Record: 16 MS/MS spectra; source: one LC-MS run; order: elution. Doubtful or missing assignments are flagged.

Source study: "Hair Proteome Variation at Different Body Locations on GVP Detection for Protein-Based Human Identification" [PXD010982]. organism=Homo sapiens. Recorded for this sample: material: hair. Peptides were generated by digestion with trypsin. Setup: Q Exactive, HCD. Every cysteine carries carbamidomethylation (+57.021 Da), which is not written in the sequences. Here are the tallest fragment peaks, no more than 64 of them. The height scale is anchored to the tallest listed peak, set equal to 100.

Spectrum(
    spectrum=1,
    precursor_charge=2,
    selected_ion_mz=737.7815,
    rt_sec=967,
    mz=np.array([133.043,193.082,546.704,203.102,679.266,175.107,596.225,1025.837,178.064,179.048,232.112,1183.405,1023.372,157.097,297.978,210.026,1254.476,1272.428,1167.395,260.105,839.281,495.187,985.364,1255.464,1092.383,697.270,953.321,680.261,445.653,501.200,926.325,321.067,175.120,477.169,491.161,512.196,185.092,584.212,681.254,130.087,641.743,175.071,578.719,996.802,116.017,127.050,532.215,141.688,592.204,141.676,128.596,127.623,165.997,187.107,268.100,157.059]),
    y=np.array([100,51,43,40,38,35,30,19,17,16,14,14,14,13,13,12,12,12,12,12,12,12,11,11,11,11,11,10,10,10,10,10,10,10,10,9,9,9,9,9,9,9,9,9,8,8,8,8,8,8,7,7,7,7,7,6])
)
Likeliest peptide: TTCCRPSCCVSS
Probability: 75%
Could also be: something else (prob. 25%)
What each peak is: 193.082 -> y2 | 203.102 -> b2 | 679.266 -> b5 | 1023.372 -> b8 | 512.196 -> b8^2 | 1183.405 -> b9 | 592.204 -> b9^2 | 641.743 -> b10^2 | 175.071 -> y2-18 | 185.092 -> b2-18 | 175.107 -> a2 | 477.169 -> internal CCR | 133.043 -> immonium C(cam)

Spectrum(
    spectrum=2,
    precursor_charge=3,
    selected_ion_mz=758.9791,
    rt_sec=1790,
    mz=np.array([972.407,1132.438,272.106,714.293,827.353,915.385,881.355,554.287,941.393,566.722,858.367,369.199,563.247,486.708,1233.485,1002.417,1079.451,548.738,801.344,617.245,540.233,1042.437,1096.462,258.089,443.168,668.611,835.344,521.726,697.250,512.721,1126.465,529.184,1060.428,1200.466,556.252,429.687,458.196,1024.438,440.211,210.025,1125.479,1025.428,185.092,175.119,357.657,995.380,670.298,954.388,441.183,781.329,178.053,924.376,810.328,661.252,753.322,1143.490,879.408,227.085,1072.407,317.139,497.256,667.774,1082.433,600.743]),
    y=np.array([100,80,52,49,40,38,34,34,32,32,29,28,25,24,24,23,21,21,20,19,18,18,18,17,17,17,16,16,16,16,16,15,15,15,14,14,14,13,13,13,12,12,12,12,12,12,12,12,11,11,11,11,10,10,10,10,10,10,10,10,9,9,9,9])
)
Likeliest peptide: no reliable match

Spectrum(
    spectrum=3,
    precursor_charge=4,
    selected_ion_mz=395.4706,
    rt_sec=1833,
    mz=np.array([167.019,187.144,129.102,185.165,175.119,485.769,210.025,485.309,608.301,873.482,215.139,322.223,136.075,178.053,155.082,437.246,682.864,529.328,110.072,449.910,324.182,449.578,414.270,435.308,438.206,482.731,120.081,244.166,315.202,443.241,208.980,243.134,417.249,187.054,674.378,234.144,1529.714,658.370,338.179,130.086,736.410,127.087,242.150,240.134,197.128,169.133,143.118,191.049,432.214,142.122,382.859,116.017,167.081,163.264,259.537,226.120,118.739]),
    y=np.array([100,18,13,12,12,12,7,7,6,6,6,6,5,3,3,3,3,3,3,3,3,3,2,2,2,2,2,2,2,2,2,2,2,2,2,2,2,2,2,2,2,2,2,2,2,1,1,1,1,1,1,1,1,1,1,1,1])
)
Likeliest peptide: TIEELQKKTLCSK isolated at M+1
Probability: 80%
Could also be: something else (prob. 20%)
What each peak is: 234.144 -> y2 | 608.301 -> y5 | 736.410 -> y6 | 215.139 -> b2 | 129.102 -> y1-18 | 130.086 -> y1-17 | 197.128 -> b2-18 | 187.144 -> a2

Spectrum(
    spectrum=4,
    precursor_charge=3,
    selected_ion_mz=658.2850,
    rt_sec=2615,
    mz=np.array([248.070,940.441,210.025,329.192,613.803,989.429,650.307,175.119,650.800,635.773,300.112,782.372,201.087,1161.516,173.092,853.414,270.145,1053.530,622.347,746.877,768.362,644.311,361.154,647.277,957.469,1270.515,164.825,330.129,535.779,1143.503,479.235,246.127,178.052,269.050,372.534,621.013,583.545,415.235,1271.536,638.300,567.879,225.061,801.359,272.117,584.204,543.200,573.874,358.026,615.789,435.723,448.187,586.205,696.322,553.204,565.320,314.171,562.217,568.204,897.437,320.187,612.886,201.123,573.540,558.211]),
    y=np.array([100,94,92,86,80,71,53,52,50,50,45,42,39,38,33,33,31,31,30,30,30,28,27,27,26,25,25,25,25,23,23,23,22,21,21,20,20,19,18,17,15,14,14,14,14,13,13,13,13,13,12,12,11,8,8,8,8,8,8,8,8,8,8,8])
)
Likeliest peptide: AEEVCLPTCQHPCQDK isolated at M+1
Probability: 40%
Could also be: something else (prob. 60%)
What each peak is: 647.277 -> y5 | 1270.515 -> y10 | 635.773 -> y10^2 | 201.087 -> b2 | 330.129 -> b3 | 448.187 -> y7-17^2 | 173.092 -> a2

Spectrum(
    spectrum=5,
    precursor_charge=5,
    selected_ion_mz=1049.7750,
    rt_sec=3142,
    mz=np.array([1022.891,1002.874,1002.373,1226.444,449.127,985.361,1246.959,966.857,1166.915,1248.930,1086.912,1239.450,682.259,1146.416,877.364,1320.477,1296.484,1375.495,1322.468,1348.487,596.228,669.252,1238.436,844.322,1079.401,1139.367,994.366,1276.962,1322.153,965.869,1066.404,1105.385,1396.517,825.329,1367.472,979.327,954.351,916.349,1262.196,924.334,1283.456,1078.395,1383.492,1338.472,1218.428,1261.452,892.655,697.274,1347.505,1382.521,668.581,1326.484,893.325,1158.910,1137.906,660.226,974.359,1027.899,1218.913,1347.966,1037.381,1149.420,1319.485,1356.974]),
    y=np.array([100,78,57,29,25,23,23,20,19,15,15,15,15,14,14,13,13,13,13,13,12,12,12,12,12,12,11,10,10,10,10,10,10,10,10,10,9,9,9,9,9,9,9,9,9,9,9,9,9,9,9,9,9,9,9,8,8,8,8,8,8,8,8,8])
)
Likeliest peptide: TTCCRPSCCVSSCCRPQCCQ[Deamidated]SVCCQPTCCRPSCCQTTCCR isolated at M+1
Probability: 35%
Could also be: TTCCRPSCCVSSCCRPQ[Deamidated]CCQ[Deamidated]SVCCQPTCCRPSCCQTTCCR (prob. 30%); TTCCRPSCCVSSCCRPQ[Deamidated]CCQSVCCQPTCCRPSCCQTTCCR isolated at M+1 (prob. 10%); something else (prob. 25%)
Deamidation and a 13C precursor both add about 1 Da.
What each peak is, assuming the first: 596.228 -> y4 | 697.274 -> y5 | 825.329 -> y6 | 985.361 -> y7 | 1002.373 -> y15^2 | 668.581 -> y15^3 | 1066.404 -> y16^2 | 1146.416 -> y17^2 | 1226.444 -> y18^2 | 1319.485 -> y20^2 | 966.857 -> b15^2 | 1079.401 -> b17^2 | 1239.450 -> b19^2 | 1137.906 -> y17-17^2 | 1375.495 -> y21-17^2 | 1338.472 -> b21-18^2 | 449.127 -> internal QCC | 1002.874 -> y15^2 M+1

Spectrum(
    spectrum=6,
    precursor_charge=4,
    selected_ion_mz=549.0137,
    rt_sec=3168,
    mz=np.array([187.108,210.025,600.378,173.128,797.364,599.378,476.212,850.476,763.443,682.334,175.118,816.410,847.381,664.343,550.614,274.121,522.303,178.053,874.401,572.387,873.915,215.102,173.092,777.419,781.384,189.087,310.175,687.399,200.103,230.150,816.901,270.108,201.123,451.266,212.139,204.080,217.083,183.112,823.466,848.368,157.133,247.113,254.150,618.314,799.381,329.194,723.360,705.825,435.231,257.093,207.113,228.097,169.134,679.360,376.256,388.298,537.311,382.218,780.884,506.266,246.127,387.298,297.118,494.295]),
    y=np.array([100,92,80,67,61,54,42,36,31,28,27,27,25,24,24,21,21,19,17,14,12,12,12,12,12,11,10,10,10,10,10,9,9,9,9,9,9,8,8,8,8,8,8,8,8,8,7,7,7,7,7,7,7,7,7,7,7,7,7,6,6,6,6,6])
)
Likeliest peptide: LCATDADEENHLNSKIAYK isolated at M+1
Probability: 90%
Modifications: only the fixed ones; Chemical formula: C92H146N26O34S; Residues whose order the peaks leave open: L1-C2, A3-T4, D7-N10, H11-L12, N13-K15, I16-A17, Y18-K19
What each peak is: 310.175 -> y2 | 494.295 -> y4 | 823.466 -> y7 | 537.311 -> y9^2 | 780.884 -> y13^2 | 816.410 -> y14^2 | 873.915 -> y15^2 | 274.121 -> b2 | 246.127 -> a2 | 781.384 -> y13^2 M+1

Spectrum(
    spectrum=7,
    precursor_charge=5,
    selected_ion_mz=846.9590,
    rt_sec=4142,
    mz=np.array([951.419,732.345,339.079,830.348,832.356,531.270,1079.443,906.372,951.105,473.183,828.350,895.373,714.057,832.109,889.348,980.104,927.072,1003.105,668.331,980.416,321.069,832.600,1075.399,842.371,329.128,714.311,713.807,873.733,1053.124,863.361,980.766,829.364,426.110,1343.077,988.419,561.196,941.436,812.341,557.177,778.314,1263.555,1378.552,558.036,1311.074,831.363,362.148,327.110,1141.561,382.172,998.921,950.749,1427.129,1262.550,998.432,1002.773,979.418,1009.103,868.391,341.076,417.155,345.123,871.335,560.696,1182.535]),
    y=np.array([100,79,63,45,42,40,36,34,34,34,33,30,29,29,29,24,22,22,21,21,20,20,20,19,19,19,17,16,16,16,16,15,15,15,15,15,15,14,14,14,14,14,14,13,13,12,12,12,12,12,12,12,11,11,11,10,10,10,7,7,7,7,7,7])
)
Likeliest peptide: ASSSRCQ[Deamidated]QPSCQPACCTTSCCRPSSSVSLLCHPVCR isolated at M+1
Probability: 90%
Modifications: deamidation on Q7; Chemical formula: C162H269N57O60S8; Residues whose order the peaks leave open: A1-Q7, P9-Q12, P13-A14, T17-V27, S28-L29, P33-R36
What each peak is: 531.270 -> y4 | 668.331 -> y5 | 828.350 -> y6 | 941.436 -> y7 | 1141.561 -> y9 | 1182.535 -> y20^2 | 1262.550 -> y21^2 | 895.373 -> y22^3 | 951.419 -> y24^3 | 778.314 -> b7 | 906.372 -> b8 | 1378.552 -> b12 | 889.348 -> b8-17 | 327.110 -> internal PSC-18 | 329.128 -> internal PAC | 345.123 -> internal PSC | 473.183 -> internal QPSC

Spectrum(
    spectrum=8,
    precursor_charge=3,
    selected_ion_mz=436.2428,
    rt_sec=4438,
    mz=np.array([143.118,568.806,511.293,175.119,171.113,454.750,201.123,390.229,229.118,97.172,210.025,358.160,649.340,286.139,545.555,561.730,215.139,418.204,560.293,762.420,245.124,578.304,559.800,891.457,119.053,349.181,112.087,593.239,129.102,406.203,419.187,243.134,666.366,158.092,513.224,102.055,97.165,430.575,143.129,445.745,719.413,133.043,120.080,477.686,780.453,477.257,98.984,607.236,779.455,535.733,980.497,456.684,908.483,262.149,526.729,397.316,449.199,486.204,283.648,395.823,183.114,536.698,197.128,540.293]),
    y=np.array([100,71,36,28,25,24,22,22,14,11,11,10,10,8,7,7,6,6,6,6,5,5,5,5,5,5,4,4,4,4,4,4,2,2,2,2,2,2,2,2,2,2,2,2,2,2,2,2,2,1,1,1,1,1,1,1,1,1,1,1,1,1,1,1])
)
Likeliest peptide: GLDIEIATYRR
Probability: 99%
Modifications: none; Chemical formula: C57H95N17O18; Residues whose order the peaks leave open: G1-L2, A7-R10
What each peak is: 175.119 -> y1 | 666.366 -> y5 | 779.455 -> y6 | 390.229 -> y6^2 | 454.750 -> y7^2 | 511.293 -> y8^2 | 568.806 -> y9^2 | 171.113 -> b2 | 286.139 -> b3 | 158.092 -> y1-17 | 477.257 -> y3-17 | 578.304 -> y4-17 | 649.340 -> y5-17 | 762.420 -> y6-17 | 445.745 -> y7-18^2 | 559.800 -> y9-18^2 | 560.293 -> y9-17^2 | 143.118 -> a2 | 201.123 -> internal LD-28 | 215.139 -> internal IE-28 | 229.118 -> internal LD | 243.134 -> internal IE | 358.160 -> internal DIE | 102.055 -> immonium E | 112.087 -> immonium R-17

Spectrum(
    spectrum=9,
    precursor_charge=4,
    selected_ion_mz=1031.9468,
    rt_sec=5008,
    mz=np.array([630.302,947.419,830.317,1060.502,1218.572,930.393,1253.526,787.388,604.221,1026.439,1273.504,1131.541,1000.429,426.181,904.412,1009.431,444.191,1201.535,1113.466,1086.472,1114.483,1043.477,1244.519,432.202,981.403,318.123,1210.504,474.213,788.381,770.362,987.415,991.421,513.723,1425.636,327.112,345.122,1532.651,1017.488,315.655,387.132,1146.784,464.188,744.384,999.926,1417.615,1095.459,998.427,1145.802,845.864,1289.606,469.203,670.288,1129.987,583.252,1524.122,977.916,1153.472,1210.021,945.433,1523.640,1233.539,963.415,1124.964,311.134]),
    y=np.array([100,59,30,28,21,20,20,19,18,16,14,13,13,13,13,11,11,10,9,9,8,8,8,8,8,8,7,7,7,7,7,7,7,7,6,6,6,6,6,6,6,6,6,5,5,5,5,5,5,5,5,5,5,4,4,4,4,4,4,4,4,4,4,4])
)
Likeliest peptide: CPSVCPEPVSCPSTSCRPLSCSPGSSASAICRPTCPR isolated at M+3
Probability: 90%
Modifications: only the fixed ones; Chemical formula: C163H269N53O58S7; Residues whose order the peaks leave open: C1-S3, P6-E7, P8-V9, P12-R17, P18-L19, C21-S22, P23-R32, P33-T34, C35-R37
What each peak is: 432.202 -> y3 | 630.302 -> y5 | 315.655 -> y5^2 | 345.122 -> b3 | 444.191 -> b4 | 604.221 -> b5 | 830.317 -> b7 | 1026.439 -> b9 | 1113.466 -> b10 | 1273.504 -> b11 | 981.403 -> b17^2 | 1086.472 -> b19^2 | 1129.987 -> b20^2 | 1253.526 -> b22^2 | 327.112 -> b3-18 | 426.181 -> b4-18 | 1095.459 -> b10-18 | 1244.519 -> b22-18^2 | 1523.640 -> b29-17^2 | 387.132 -> internal CPE | 670.288 -> internal PSVCPE

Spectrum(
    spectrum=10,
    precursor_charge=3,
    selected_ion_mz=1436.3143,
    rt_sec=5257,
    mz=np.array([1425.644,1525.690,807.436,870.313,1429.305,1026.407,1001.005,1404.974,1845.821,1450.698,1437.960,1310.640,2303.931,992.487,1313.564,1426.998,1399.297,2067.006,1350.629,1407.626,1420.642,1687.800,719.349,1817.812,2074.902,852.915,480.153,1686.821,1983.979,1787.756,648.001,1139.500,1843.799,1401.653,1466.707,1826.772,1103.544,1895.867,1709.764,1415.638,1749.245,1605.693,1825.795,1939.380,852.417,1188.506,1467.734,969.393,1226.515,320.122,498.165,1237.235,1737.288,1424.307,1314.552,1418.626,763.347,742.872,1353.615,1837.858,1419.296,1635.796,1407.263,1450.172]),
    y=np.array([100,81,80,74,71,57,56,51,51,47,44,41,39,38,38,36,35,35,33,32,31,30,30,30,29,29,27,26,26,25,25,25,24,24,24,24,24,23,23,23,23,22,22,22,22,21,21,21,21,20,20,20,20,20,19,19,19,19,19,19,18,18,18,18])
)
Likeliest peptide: SCYSVGCGSSGFRSLGYGGCGFPSLGYGVGFCRPTYLASR isolated at M+3
Probability: 60%
Could also be: something else (prob. 40%)
What each peak is: 807.436 -> y7 | 852.417 -> y15^2 | 1001.005 -> y18^2 | 1450.172 -> y27^2 | 498.165 -> b4 | 1605.693 -> b15 | 1825.795 -> b17 | 2303.931 -> b22 | 1749.245 -> b33^2 | 1310.640 -> y11-17 | 1466.707 -> y13-17 | 1686.821 -> y15-17 | 1983.979 -> y18-17 | 992.487 -> y18-17^2 | 1737.288 -> y33-17^2 | 1845.821 -> y35-17^2 | 480.153 -> b4-18 | 1429.305 -> parent-18^3 | 852.915 -> y15^2 M+1

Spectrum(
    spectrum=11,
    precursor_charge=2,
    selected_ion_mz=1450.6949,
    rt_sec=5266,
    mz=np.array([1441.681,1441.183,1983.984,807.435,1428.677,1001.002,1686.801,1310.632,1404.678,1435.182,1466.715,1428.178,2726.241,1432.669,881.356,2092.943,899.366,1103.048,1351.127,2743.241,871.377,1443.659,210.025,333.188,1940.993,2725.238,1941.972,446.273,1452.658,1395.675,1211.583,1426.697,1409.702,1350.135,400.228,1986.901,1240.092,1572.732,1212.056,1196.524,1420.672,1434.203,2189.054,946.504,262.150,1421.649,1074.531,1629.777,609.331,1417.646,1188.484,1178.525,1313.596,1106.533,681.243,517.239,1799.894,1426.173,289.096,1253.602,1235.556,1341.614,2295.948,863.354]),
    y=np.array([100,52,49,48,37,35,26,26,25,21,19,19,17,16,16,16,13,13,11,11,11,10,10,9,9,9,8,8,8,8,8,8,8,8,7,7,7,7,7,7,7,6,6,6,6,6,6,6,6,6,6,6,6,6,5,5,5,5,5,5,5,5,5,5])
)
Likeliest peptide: SLGYGGCGFPSLGYGVGFCRPTYLASR isolated at M+1
Probability: 99%
Modifications: only the fixed ones; Chemical formula: C130H191N35O37S2; Residues whose order the peaks leave open: S1-L2, G3-Y4, G6-C7, P10-L12, G13-V16, G17-R20, P21-T22
What each peak is: 262.150 -> y2 | 333.188 -> y3 | 446.273 -> y4 | 609.331 -> y5 | 807.435 -> y7 | 1001.002 -> y18^2 | 1074.531 -> y19^2 | 1103.048 -> y20^2 | 1211.583 -> y22^2 | 1240.092 -> y23^2 | 1350.135 -> y25^2 | 899.366 -> b9 | 1196.524 -> b12 | 1572.732 -> b16 | 2092.943 -> b20 | 2725.238 -> b26 | 946.504 -> y8-17 | 1106.533 -> y9-17 | 1253.602 -> y10-17 | 1310.632 -> y11-17 | 1409.702 -> y12-17 | 1466.715 -> y13-17 | 1629.777 -> y14-17 | 1686.801 -> y15-17 | 1799.894 -> y16-17 | 1983.984 -> y18-17 | 1341.614 -> y25-17^2 | 517.239 -> b6-18 | 881.356 -> b9-18 | 1178.525 -> b12-18 | 1235.556 -> b13-18 | 871.377 -> a9 | 1441.183 -> parent-18^2 | 1441.681 -> parent-17^2 | 2726.241 -> b26 M+1

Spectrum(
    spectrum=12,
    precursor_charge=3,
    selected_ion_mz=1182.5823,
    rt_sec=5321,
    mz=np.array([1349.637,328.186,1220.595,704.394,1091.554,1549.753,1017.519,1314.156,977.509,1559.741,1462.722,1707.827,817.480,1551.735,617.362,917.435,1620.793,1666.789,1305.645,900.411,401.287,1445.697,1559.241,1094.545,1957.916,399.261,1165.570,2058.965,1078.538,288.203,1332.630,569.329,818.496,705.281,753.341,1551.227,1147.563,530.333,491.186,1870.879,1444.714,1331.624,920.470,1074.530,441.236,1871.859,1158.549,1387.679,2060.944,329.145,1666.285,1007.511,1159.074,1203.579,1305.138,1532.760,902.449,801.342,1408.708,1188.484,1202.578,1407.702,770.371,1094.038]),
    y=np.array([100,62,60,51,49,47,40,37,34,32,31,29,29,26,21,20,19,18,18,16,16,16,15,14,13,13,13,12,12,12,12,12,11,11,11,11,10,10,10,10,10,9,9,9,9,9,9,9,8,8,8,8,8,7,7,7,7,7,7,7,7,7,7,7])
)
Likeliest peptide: VLDVNDNFPTLEKTSYSASIEENCLSSELIR isolated at M+2
Probability: 99%
Modifications: only the fixed ones; Chemical formula: C152H243N39O56S; Residues whose order the peaks leave open: V1-L2, N5-D6, P9-L11, I30-R31
What each peak is: 288.203 -> y2 | 401.287 -> y3 | 530.333 -> y4 | 617.362 -> y5 | 704.394 -> y6 | 817.480 -> y7 | 977.509 -> y8 | 1091.554 -> y9 | 1220.595 -> y10 | 1349.637 -> y11 | 1462.722 -> y12 | 1549.753 -> y13 | 1620.793 -> y14 | 1707.827 -> y15 | 1870.879 -> y16 | 1957.916 -> y17 | 2058.965 -> y18 | 1094.038 -> y19^2 | 1158.549 -> y20^2 | 1314.156 -> y23^2 | 1387.679 -> y24^2 | 1444.714 -> y25^2 | 1559.241 -> y27^2 | 1666.285 -> y29^2 | 328.186 -> b3 | 770.371 -> b7 | 917.435 -> b8 | 1074.530 -> y9-17 | 1202.578 -> y10-18 | 1203.579 -> y10-17 | 1331.624 -> y11-18 | 1445.697 -> y12-17 | 1305.138 -> y23-18^2 | 1305.645 -> y23-17^2 | 753.341 -> b7-17 | 900.411 -> b8-17 | 329.145 -> internal DVN | 441.236 -> internal PTLE | 491.186 -> internal NDNF | 569.329 -> internal PTLEK | 1094.545 -> y19^2 M+1 | 1332.630 -> y11-18 M+1 | 1559.741 -> y27^2 M+1 | 1666.789 -> y29^2 M+1

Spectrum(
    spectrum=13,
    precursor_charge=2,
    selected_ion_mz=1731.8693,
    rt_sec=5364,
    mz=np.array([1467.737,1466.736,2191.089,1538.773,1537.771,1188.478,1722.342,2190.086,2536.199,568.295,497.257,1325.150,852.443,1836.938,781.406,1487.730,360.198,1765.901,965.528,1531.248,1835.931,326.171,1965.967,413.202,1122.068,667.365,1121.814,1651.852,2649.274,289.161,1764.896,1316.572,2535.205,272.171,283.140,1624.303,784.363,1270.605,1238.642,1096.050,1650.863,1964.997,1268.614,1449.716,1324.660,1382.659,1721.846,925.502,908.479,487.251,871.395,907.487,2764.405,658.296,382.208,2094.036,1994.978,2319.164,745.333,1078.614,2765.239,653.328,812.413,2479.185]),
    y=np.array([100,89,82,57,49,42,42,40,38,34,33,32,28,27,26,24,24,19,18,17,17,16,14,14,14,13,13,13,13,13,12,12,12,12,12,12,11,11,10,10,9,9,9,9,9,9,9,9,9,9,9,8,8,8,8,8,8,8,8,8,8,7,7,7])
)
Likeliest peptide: NVSVSPIDIGCQPGAEAN[Deamidated]IAPMCLLANVAHANR isolated at M+2
Probability: 85%
Could also be: something else (prob. 15%)
Modifications: deamidation on N18; Chemical formula: C145H238N44O48S3; Residues whose order the peaks leave open: N1-V2, S3-V4, P6-I7, G14-A15, P21-M22, N32-R33
What each peak is: 289.161 -> y2 | 360.198 -> y3 | 497.257 -> y4 | 568.295 -> y5 | 667.365 -> y6 | 781.406 -> y7 | 852.443 -> y8 | 965.528 -> y9 | 1078.614 -> y10 | 1238.642 -> y11 | 1466.736 -> y13 | 1537.771 -> y14 | 1650.863 -> y15 | 1765.901 -> y16 | 1836.938 -> y17 | 1965.967 -> y18 | 2094.036 -> y20 | 2191.089 -> y21 | 1096.050 -> y21^2 | 2319.164 -> y22 | 2479.185 -> y23 | 2536.199 -> y24 | 1268.614 -> y24^2 | 2649.274 -> y25 | 1325.150 -> y25^2 | 1382.659 -> y26^2 | 1487.730 -> y28^2 | 1531.248 -> y29^2 | 1624.303 -> y31^2 | 487.251 -> b5 | 812.413 -> b8 | 925.502 -> b9 | 1270.605 -> b12 | 1994.978 -> b20 | 1449.716 -> y13-17 | 283.140 -> b3-18 | 382.208 -> b4-18 | 907.487 -> b9-18 | 908.479 -> b9-17 | 1721.846 -> parent-18^2 | 1722.342 -> parent-17^2 | 326.171 -> internal PID | 413.202 -> internal SPID | 1467.737 -> y13 M+1 | 1538.773 -> y14 M+1 | 1651.852 -> y15 M+1

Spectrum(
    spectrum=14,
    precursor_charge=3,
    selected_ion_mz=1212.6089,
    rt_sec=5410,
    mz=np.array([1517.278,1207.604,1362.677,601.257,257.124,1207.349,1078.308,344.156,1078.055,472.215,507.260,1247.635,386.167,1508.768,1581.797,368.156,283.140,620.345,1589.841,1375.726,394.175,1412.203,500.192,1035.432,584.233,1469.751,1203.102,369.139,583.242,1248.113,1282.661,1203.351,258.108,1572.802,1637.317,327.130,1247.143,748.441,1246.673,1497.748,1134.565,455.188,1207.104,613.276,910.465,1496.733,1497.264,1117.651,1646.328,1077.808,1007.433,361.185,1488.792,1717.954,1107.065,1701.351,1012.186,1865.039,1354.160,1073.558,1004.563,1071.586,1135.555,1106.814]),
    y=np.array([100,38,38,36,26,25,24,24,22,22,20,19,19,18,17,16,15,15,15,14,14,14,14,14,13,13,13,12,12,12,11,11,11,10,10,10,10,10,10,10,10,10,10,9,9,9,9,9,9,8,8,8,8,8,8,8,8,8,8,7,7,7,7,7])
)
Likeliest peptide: SQQQEPLVCASYQSYFKTIEELQQKILCSK isolated at M+2
Probability: 99%
Modifications: only the fixed ones; Chemical formula: C159H253N41O52S2; Residues whose order the peaks leave open: S1-Q3, P6-L7, S11-Y15, C28-K30
What each peak is: 394.175 -> y3 | 507.260 -> y4 | 620.345 -> y5 | 748.441 -> y6 | 1004.563 -> y8 | 1117.651 -> y9 | 1246.673 -> y10 | 1375.726 -> y11 | 1488.792 -> y12 | 1589.841 -> y13 | 1717.954 -> y14 | 1865.039 -> y15 | 1247.143 -> y20^2 | 1282.661 -> y21^2 | 1362.677 -> y22^2 | 1412.203 -> y23^2 | 1517.278 -> y25^2 | 1581.797 -> y26^2 | 344.156 -> b3 | 472.215 -> b4 | 601.257 -> b5 | 910.465 -> b8 | 1354.160 -> y22-17^2 | 1508.768 -> y25-17^2 | 1637.317 -> y27-17^2 | 1701.351 -> y28-17^2 | 327.130 -> b3-17 | 455.188 -> b4-17 | 583.242 -> b5-18 | 584.233 -> b5-17 | 257.124 -> internal QQ | 258.108 -> internal QE | 368.156 -> internal QQE-18 | 386.167 -> internal QQE | 1247.635 -> y20^2 M+1

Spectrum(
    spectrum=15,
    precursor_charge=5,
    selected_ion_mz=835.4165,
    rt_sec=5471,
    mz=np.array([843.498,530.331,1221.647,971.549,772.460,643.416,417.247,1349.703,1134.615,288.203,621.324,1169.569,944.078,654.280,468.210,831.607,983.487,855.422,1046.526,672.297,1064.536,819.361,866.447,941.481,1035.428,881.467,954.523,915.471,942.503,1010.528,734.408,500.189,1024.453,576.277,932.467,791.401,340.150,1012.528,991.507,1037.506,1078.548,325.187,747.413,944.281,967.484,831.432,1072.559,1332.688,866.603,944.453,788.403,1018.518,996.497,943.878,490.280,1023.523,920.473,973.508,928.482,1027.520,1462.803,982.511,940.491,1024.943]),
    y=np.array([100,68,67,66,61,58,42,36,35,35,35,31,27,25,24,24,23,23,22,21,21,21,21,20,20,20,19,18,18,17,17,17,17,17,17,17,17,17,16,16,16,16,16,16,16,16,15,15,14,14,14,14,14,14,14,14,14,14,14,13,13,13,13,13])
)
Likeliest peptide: EVEQWFTTQTEELNKQVVSSSEQLQSYQAEIIELR isolated at M+3
Probability: 45%
Could also be: EVEQWFTTQTEELN[Deamidated]KQVVSSSEQLQSYQAEIIELR isolated at M+2 (prob. 25%); EVEQWFTTQTEELNKQVVSSSEQ[Deamidated]LQSYQAEIIELR isolated at M+2 (prob. 5%); EVEQWFTTQ[Deamidated]TEELNKQVVSSSEQLQSYQAEIIELR isolated at M+2 (prob. 5%); something else (prob. 20%)
Deamidation and a 13C precursor both add about 1 Da.
What each peak is, assuming the first: 288.203 -> y2 | 417.247 -> y3 | 530.331 -> y4 | 643.416 -> y5 | 772.460 -> y6 | 843.498 -> y7 | 971.549 -> y8 | 1134.615 -> y9 | 1221.647 -> y10 | 1349.703 -> y11 | 1462.803 -> y12 | 672.297 -> b5 | 819.361 -> b6 | 954.523 -> y8-17 | 1332.688 -> y11-17 | 340.150 -> b3-18 | 468.210 -> b4-18 | 654.280 -> b5-18 | 1037.506 -> b17-17^2

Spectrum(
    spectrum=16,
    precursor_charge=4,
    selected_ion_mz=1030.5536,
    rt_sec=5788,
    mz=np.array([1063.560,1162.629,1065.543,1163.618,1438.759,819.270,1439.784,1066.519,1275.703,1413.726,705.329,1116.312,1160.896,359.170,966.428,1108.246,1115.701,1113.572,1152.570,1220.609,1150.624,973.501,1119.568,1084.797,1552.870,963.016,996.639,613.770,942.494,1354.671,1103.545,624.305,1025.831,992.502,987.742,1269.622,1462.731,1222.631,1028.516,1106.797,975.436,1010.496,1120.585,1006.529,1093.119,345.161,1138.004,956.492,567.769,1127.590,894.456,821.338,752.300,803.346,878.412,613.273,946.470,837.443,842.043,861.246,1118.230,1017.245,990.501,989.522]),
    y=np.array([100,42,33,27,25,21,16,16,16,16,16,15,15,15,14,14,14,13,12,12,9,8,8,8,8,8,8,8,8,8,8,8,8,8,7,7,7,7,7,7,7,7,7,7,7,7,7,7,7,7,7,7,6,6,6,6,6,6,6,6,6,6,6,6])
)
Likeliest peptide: QPQWDDPVVCIALVTNAWVFLLLYIVPELCILYR isolated at M+2
Probability: 55%
Could also be: something else (prob. 45%)
What each peak is: 1063.560 -> y8 | 1162.629 -> y9 | 1275.703 -> y10 | 1438.759 -> y11 | 966.428 -> b8 | 752.300 -> b6-18 | 345.161 -> internal CIA